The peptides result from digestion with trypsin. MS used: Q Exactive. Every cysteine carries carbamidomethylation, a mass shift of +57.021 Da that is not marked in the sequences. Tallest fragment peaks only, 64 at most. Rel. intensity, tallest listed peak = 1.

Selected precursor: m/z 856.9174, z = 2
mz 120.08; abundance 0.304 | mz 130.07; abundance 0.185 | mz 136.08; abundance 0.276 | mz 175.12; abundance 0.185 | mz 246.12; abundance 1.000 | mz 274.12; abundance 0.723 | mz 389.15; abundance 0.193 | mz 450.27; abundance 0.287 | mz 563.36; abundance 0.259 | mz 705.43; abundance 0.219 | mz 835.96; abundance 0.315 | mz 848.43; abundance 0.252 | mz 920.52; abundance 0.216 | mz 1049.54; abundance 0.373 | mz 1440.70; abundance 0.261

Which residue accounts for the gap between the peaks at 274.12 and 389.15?
The peaks are 115.03 apart, matching aspartate (D) with residue mass 115.03.

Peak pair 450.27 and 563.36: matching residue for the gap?
The spacing of 113.09 matches leucine or isoleucine (L/I), whose residue mass is 113.08.

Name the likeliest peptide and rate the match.
SWDQFETNAALFGVK, probability 99%

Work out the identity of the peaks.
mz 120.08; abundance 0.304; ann imm(F) | mz 130.07; abundance 0.185; ann unassigned | mz 136.08; abundance 0.276; ann unassigned | mz 175.12; abundance 0.185; ann unassigned | mz 246.12; abundance 1.000; ann a2 | mz 274.12; abundance 0.723; ann b2 | mz 389.15; abundance 0.193; ann b3 | mz 450.27; abundance 0.287; ann y4 | mz 563.36; abundance 0.259; ann y5 | mz 705.43; abundance 0.219; ann y7 | mz 835.96; abundance 0.315; ann unassigned | mz 848.43; abundance 0.252; ann unassigned | mz 920.52; abundance 0.216; ann y9 | mz 1049.54; abundance 0.373; ann y10 | mz 1440.70; abundance 0.261; ann unassigned

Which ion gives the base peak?
The peak at m/z 246.12 comes from a2, that is, the first 2 residues (SW), charge 1+, minus CO.

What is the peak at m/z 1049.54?
The identity of the m/z 1049.54 peak is y10: the last 10 residues (ETNAALFGVK), charge 1+.

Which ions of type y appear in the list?
y4, y5, y7, y9 and y10.